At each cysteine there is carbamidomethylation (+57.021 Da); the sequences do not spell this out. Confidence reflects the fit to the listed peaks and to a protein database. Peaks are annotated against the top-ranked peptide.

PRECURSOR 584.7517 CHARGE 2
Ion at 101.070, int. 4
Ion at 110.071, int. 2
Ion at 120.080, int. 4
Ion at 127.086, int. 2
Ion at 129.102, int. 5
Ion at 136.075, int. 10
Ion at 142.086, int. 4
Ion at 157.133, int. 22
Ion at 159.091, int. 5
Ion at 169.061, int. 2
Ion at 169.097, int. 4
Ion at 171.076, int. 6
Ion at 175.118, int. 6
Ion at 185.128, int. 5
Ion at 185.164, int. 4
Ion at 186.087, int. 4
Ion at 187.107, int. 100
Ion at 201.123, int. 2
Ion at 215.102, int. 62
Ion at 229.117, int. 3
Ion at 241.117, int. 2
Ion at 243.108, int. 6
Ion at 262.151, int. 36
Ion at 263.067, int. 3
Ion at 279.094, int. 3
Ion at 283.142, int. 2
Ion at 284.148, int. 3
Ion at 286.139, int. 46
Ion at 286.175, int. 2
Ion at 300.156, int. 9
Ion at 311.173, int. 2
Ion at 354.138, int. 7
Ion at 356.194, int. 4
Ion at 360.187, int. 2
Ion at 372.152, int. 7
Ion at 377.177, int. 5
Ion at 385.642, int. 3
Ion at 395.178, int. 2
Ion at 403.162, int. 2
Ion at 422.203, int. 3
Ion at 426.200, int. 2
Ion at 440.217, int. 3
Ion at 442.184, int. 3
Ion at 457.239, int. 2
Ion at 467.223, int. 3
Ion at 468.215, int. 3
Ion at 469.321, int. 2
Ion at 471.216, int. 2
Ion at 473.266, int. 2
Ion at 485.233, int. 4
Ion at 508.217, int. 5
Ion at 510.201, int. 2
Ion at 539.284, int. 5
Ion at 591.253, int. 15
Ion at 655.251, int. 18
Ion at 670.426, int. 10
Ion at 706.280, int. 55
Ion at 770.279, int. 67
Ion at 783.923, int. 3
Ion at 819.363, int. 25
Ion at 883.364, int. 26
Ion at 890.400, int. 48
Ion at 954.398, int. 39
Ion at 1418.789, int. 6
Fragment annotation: internal AI-CO (157.13) | y1 (175.12) | internal AI (185.13) | a2 (187.11) | internal ID-CO (201.12) | b2 (215.10) | internal ID (229.12) | y2 (262.15) | internal DM[Oxidation] (263.07) | b3 (286.14) | internal AID (300.16) | y3 (377.18) | y6 2+ (385.64) | y7 2+ (442.18) | y4 (508.22) | y5-CH4SO (591.25) | y5 (655.25) | y6-CH4SO (706.28) | y6 (770.28) | y7-CH4SO (819.36) | y7 (883.36) | y8-CH4SO (890.40) | y8 (954.40)
Best hit: DVAIDM[Oxidation]MDSR
P(correct): 98%
Chemical formula: C45H77N13O19S2 | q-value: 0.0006 | Residues the ladder does not order: D1-V2

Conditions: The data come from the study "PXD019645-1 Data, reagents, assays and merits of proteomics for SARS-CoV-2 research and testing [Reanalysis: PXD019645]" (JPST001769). The protease used was trypsin. Acquisition was done on Orbitrap Fusion Lumos.